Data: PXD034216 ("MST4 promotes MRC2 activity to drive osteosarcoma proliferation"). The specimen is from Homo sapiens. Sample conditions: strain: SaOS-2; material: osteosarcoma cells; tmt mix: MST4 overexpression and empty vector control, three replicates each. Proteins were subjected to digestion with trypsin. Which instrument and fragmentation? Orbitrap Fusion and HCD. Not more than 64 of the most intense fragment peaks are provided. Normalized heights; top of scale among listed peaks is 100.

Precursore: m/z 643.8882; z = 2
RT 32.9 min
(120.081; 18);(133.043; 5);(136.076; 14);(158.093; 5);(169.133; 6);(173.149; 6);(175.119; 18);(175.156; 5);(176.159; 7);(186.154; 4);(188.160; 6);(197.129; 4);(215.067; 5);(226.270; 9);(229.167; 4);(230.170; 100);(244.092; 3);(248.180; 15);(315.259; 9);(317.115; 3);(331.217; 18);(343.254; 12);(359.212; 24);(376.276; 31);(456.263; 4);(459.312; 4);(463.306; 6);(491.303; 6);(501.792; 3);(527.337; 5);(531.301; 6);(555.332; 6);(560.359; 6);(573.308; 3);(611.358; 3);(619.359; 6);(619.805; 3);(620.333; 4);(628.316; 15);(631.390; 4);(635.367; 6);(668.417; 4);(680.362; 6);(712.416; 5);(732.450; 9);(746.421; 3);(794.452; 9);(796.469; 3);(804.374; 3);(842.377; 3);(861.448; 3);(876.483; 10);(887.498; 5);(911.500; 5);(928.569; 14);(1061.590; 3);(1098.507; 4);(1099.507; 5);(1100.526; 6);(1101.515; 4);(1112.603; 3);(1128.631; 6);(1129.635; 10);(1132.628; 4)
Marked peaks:
230.170  cleaved tag
376.276  y1
359.212  b1
331.217  a1
928.569  y6
732.450  y4
635.367  prec-NH3^2
555.332  b3
491.303  y2
619.359  y3
911.500  b6
527.337  a3
668.417  b4
456.263  b2
796.469  b5
Best match: [+229.1629]-EPVLQDK[+229.1629]
Probability correct: 99%
Calculated mass: 1285.7647 Da
Error: -2.3 ppm
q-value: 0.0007
Source protein: DDB1- and CUL4-associated factor 1 (DCAF1, Q9Y4B6)